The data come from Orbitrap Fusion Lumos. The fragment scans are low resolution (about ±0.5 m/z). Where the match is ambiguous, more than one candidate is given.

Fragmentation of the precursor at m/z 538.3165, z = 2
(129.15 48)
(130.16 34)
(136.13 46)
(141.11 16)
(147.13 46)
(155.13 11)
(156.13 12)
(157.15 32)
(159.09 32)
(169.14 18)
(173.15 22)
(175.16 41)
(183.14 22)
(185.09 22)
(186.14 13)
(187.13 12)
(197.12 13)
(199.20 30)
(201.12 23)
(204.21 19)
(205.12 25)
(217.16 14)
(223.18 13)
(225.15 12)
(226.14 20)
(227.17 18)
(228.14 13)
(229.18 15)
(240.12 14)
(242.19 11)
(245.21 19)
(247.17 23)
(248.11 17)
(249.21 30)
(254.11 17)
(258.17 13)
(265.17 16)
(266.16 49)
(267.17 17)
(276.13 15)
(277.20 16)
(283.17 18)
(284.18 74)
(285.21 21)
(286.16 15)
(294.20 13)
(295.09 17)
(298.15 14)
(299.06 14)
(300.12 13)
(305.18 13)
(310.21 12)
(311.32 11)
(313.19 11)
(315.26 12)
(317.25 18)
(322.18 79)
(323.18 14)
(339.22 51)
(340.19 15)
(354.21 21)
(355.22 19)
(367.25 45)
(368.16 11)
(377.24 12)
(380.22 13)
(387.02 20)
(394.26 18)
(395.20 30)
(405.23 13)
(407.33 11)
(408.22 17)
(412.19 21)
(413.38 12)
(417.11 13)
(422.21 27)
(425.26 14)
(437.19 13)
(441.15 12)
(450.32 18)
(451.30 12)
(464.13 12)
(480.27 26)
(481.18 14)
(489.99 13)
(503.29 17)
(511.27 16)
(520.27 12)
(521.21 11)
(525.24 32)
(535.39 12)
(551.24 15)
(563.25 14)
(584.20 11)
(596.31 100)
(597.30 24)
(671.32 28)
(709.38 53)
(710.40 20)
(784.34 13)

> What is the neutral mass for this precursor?
Evaluating 2 × (m/z − 1.00728) gives 1074.618 Da.

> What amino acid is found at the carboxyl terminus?
K = lysine.

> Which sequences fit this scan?
(-nh3)-QAALLALQHK (0.99)

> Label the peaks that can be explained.
129.15 y(1)-H2O
147.13 y(1)
155.13 a(2)
183.14 b(2)
226.14 a(3)
254.11 b(3)
266.16 y(2)-H2O
284.18 y(2)
339.22 a(4)
367.25 b(4)
368.16 b(4) 13C
395.20 y(3)-NH3
412.19 y(3)
480.27 b(5)
525.24 y(4)
551.24 b(6)
596.31 y(5)
597.30 y(5) 13C
709.38 y(6)
710.40 y(6) 13C